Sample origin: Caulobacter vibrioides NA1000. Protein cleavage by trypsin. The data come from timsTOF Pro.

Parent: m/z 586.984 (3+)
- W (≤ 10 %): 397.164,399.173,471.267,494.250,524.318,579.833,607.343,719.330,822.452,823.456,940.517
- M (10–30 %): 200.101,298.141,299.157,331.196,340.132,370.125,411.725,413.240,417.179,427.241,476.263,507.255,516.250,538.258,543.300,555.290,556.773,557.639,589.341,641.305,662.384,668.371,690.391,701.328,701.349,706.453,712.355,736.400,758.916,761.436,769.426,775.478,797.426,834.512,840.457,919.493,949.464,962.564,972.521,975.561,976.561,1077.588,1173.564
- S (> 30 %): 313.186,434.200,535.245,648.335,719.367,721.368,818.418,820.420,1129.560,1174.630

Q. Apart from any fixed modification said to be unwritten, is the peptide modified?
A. The answer is no.

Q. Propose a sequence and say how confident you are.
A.
1. AQVQGALTAVTALTSDGR - almost certain, 99%

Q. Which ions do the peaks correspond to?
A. 200.10 -> b2, 417.18 -> y4-17, 434.20 -> y4, 535.25 -> y5, 538.26 -> b6-17, 555.29 -> b6, 648.34 -> y6, 668.37 -> b7, 701.35 -> y7-18, 719.37 -> y7, 769.43 -> b8, 820.42 -> y8, 822.45 -> b9-18, 823.46 -> b9-18 iso1, 840.46 -> b9, 919.49 -> y9, 972.52 -> y10-18